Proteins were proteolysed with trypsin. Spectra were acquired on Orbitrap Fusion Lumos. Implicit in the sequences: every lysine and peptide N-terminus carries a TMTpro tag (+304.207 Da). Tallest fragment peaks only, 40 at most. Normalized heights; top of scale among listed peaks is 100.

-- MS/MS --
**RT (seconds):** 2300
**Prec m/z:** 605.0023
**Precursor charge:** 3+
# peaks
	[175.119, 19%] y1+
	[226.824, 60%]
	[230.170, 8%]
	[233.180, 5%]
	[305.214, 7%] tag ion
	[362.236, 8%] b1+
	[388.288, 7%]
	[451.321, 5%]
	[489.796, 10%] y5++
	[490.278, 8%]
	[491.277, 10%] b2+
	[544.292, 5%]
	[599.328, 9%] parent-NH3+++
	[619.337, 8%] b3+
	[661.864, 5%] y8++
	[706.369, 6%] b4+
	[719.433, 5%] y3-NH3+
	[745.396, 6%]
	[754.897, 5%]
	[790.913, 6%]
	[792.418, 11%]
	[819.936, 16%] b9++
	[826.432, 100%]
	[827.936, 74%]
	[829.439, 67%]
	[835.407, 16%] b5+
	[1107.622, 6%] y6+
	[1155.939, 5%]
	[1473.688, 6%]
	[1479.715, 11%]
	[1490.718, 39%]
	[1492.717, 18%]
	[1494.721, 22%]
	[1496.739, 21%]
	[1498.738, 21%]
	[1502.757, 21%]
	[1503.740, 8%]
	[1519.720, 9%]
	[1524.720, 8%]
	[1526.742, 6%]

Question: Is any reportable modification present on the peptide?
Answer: No reportable modification.

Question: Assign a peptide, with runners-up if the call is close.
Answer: GEQSELEKER (99%)

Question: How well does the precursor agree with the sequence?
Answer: The calculated value is m/z 605.0031, and the resulting error is -1.3 ppm.

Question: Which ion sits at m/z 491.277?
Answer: The signal at m/z 491.277 is annotated b2+: the first 2 residues (GE), charge 1+.